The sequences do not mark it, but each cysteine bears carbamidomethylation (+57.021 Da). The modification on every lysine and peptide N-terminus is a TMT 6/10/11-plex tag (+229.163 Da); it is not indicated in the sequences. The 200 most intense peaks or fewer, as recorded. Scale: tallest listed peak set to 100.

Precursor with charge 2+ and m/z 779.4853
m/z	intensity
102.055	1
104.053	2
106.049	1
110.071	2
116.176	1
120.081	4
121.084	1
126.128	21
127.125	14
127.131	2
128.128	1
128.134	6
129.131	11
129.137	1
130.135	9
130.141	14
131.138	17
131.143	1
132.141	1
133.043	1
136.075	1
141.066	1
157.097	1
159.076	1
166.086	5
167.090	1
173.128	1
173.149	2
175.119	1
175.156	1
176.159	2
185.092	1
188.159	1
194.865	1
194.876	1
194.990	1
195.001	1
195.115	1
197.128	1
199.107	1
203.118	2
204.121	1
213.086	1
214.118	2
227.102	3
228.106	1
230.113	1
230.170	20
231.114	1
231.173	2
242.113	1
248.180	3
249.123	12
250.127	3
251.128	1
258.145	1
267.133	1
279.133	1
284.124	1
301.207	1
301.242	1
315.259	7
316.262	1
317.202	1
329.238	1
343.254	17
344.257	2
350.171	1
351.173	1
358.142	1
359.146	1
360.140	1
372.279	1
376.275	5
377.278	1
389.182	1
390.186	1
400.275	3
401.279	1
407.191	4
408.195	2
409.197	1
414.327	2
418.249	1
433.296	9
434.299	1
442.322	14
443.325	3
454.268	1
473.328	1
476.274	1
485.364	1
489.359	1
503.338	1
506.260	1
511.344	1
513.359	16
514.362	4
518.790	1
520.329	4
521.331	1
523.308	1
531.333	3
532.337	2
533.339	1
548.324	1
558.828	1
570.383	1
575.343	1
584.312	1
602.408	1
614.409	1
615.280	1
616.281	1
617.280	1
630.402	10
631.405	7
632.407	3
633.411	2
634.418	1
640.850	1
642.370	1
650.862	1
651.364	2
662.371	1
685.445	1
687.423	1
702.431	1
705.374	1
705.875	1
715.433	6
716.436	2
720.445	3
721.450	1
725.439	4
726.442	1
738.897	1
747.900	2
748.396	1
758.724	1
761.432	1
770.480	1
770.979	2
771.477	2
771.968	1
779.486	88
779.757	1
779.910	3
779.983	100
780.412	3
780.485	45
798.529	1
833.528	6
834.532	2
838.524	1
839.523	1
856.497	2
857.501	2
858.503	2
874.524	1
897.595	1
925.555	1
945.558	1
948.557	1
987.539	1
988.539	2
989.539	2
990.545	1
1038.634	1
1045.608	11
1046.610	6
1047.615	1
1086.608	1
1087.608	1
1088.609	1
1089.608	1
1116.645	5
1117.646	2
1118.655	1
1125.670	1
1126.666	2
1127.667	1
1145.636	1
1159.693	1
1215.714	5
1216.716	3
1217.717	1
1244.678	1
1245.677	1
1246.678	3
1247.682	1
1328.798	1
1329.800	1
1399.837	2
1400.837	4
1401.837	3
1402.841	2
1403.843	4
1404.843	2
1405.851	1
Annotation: 376.275 y1+ +K, 433.296 y2+ +G, 520.329 y3+ +S, 720.445 y5+ +SL, 833.528 y6+ +L, 948.557 y7+ +D, 1045.608 y8+ +P, 523.308 y8++, 1116.645 y9+ +A, 558.828 y9++, 1215.714 y10+ +V, 343.254 b1+ +I, 442.322 b2+ +V, 513.359 b3+ +A, 725.439 b5+ +PD, 838.524 b6+ +L, 925.555 b7+ +S, 1038.634 b8+ +L, 1125.670 b9+ +S, 702.431 y5-H2O+, 315.259 a1+, 414.327 a2+, 485.364 a3+, 770.480 p-H2O++, 779.486 p++, 185.092 internal PD-CO, 213.086 internal PD, 258.145 internal LSG, 284.124 internal APD, 230.170 cleaved tag, 126.128 reporter ion, 127.125 reporter ion, 127.131 reporter ion, 128.128 reporter ion, 128.134 reporter ion, 129.131 reporter ion, 129.137 reporter ion, 130.135 reporter ion, 130.141 reporter ion, 131.138 reporter ion, 131.143 reporter ion, 132.141 reporter ion iso1, 231.173 cleaved tag iso1, 316.262 a1+ iso1, 344.257 b1+ iso1, 377.278 y1+ iso1, 434.299 y2+ iso1, 443.325 b2+ iso1, 514.362 b3+ iso1, 521.331 y3+ iso1, 721.450 y5+ iso1, 726.442 b5+ iso1, 770.979 p-H2O++ iso1, 771.477 p-H2O++ iso2, 779.983 p++ iso1, 780.485 p++ iso2, 834.532 y6+ iso1, 839.523 b6+ iso1, 1046.610 y8+ iso1, 1047.615 y8+ iso2, 1117.646 y9+ iso1, 1118.655 y9+ iso2, 1216.716 y10+ iso1, 1217.717 y10+ iso2
Ranked matches:
#1 IVAPDLSLSGK: 99%
Modifications: only the fixed ones
Formula: C65[13C]8H126N14[15N]2O20
Precursor error: +1.1 ppm
Intensity explained: 72%
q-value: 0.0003
Observed mass: 1556.956 Da
Termini: one end was not made by the enzyme

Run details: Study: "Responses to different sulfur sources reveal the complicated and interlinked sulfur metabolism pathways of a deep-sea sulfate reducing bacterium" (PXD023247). The sample analysed here came from Oceanidesulfovibrio marinus. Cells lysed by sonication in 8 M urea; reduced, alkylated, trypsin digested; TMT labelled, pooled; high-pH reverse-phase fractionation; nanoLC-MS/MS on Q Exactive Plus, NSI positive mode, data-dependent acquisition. The sample: run type: fraction series; strain: CS1; material: cells. Proteolysis was carried out with trypsin. How were the spectra acquired? On Q Exactive Plus, using HCD.